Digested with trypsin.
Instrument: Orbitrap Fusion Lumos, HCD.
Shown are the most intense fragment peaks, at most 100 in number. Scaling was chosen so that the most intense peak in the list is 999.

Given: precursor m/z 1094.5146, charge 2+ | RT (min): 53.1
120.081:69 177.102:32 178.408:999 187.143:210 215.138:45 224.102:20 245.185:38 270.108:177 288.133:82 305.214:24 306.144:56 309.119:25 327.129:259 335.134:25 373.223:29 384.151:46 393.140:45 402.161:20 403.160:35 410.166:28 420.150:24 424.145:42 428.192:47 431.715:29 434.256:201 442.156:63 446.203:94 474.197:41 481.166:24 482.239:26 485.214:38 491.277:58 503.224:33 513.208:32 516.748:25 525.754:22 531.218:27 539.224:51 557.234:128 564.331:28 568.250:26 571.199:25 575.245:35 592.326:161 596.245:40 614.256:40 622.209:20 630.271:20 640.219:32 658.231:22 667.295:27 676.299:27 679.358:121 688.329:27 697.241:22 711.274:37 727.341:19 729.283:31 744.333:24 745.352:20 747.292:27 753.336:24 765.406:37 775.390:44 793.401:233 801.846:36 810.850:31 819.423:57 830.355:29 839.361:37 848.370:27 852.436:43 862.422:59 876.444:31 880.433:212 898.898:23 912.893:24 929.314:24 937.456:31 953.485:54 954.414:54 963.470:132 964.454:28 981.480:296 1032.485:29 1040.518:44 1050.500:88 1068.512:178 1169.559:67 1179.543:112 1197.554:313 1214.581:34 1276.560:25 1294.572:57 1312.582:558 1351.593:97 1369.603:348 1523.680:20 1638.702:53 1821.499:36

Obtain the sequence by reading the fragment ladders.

For precursor m/z 1094.5146 and charge 2+: neutral mass 2187.015 Da.

y series read C-terminus first; origin at water plus a proton (19.018):
y2 245.185: +226.167 = possibly L/I + L/I
y? 819.423: +574.238 = a gap that this step does not resolve
y? 876.444: +57.021 = G
MH+ - last y ion: 1311.58 = a gap that this step does not resolve

b series, reading in from the N-terminus, initial value a proton (1.007):
b1 434.256: +433.249 = E with the terminal +304.21
b2 491.277: +57.021 = G
b3 592.326: +101.049 = T
b4 679.358: +87.032 = S
b5 793.401: +114.043 = N
b6 880.433: +87.032 = S
b7 981.480: +101.047 = T
b8 1068.512: +87.032 = S
b9 1197.554: +129.042 = E
b10 1312.582: +115.028 = D
b11 1369.603: +57.021 = G
b13 1523.680: +154.077 = perhaps G + P (order unknown)
b14 1638.702: +115.022 = D

b 1638.702 plus y 245.185 differs from the neutral mass plus two protons by 305.14 = a gap that this step does not resolve

Partial sequence: [TMTpro]-EGTSNSTSEDG<154.077>D<305.14><226.167>.

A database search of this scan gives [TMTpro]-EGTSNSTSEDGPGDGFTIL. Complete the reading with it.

PG accounts for the 154.077 gap (calc. 154.074).
GFT accounts for the 305.14 gap (calc. 305.138).
IL accounts for the 226.167 gap (calc. 226.168).
Whole peptide: calculated 2187.014 Da, measured 2187.015.

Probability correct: 0.99
Ions assigned: [(120.081, "imm F"), (187.143, "int. TI-CO"), (215.138, "int. TI"), (245.185, "y2"), (270.108, "int. DGP"), (288.133, "int. GFT-H2O"), (305.214, "cleaved tag"), (306.144, "int. GFT"), (327.129, "int. DGPG"), (434.256, "b1"), (474.197, "int. PGDGF"), (491.277, "b2"), (564.331, "a3"), (575.245, "int. PGDGFT"), (592.326, "b3"), (679.358, "b4"), (765.406, "a5"), (775.390, "b5-H2O"), (793.401, "b5"), (819.423, "y8"), (852.436, "a6"), (862.422, "b6-H2O"), (876.444, "y9"), (880.433, "b6"), (953.485, "a7"), (963.470, "b7-H2O"), (964.454, "b7-NH3"), (981.480, "b7"), (1040.518, "a8"), (1050.500, "b8-H2O"), (1068.512, "b8"), (1169.559, "a9"), (1179.543, "b9-H2O"), (1197.554, "b9"), (1294.572, "b10-H2O"), (1312.582, "b10"), (1351.593, "b11-H2O"), (1369.603, "b11"), (1523.680, "b13"), (1638.702, "b14")]